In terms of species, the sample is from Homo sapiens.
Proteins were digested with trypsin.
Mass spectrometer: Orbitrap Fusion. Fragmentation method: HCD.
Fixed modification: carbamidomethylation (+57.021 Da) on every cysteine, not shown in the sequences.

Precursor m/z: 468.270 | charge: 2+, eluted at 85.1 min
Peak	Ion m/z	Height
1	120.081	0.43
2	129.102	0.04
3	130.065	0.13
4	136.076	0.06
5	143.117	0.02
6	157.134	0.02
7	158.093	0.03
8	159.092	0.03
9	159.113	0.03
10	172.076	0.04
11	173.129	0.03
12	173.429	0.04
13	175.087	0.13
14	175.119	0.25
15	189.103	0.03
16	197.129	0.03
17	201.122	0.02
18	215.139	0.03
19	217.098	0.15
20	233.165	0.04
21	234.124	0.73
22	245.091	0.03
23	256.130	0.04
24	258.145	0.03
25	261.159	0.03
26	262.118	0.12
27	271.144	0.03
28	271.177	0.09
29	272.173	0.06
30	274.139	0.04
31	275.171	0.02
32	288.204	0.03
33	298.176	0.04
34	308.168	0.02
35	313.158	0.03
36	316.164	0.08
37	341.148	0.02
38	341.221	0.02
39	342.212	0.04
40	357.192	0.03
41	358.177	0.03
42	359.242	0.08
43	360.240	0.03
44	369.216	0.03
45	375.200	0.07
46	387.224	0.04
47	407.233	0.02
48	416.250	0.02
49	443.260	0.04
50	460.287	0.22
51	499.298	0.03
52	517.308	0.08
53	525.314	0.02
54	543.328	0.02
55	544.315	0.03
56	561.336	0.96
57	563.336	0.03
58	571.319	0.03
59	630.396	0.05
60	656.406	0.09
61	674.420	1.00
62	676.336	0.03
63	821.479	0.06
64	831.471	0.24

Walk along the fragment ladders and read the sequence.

Precursor neutral mass is 934.525 Da (m/z 468.270, charge state 2+).

In the y series, reading runs from the C-terminus and begins at water plus a proton (19.018):
y1 175.119: +156.101 = R
y2 288.204: +113.085 = L/I
y3 359.242: +71.038 = A
y4 460.287: +101.045 = T
y5 561.336: +101.049 = T
y6 674.420: +113.084 = L/I
y7 821.479: +147.059 = F
From the end of the y ladder to the whole peptide (MH+): 114.05 = N

We read the b series from the N-terminus, starting from a proton (1.007):
b2 262.118: +261.111 = maybe F + N; order not shown
b3 375.200: +113.082 = L/I

matched_peptide = NFLTTAIR; calculated_mass = 934.524 Da. Caveat: nothing in these steps tells L from I.

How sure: 99%
Matched peaks: 674.420 is y6+, 561.336 is y5+, 234.124 is a2+, 120.081 is immonium F, 175.119 is y1+, 460.287 is y4+, 262.118 is b2+, 271.177 is y2-NH3+, 656.406 is y6-H2O+, 359.242 is y3+, 375.200 is b3+, 821.479 is y7+, 342.212 is y3-NH3+, 387.224 is int(LTTA), 443.260 is y4-NH3+, 274.139 is int(TTA), 233.165 is int(FL-CO), 256.130 is int(TTA-H2O), 245.091 is b2-NH3+, 357.192 is b3-H2O+, 288.204 is y2+, 197.129 is int(LT-H2O), 215.139 is int(LT), 358.177 is b3-NH3+, 544.315 is y5-NH3+, 158.093 is y1-NH3+, 261.159 is int(FL), 543.328 is y5-H2O+